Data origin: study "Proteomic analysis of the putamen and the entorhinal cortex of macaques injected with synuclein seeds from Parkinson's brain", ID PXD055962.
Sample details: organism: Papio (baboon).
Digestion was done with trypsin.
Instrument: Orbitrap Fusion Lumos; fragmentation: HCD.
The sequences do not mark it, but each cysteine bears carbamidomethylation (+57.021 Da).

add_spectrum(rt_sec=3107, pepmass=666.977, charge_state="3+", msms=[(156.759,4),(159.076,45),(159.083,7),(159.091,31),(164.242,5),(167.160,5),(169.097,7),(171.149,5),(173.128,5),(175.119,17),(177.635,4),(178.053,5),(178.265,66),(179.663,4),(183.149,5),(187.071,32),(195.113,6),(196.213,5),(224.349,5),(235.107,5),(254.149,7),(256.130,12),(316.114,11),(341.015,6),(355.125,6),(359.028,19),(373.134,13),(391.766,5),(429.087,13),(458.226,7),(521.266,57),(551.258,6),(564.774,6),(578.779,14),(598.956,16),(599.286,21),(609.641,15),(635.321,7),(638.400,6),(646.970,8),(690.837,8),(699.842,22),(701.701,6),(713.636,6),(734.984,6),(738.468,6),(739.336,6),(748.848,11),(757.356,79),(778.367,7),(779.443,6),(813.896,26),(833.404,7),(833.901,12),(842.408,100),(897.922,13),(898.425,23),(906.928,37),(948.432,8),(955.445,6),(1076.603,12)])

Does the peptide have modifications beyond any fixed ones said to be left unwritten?
No, none to report.

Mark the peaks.
175.12 y1 | 521.27 y8++ | 578.78 y9++ | 635.32 y10++ | 699.84 y11++ | 757.36 y12++ | 813.90 y13++ | 842.41 y14++ | 906.93 y15++ | 187.07 b2 | 316.11 b3 | 373.13 b4 | 690.84 y11-H2O++ | 748.85 y12-NH3++ | 833.40 y14-H2O++ | 833.90 y14-NH3++ | 897.92 y15-H2O++ | 898.43 y15-NH3++ | 355.13 b4-H2O | 159.08 a2

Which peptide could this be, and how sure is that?
1) DAEGLDEIDHAEMELRR (secure)

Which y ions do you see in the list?
y1, y8, y9, y10, y11, y12, y13, y14 and y15.

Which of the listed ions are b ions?
b2, b3 and b4.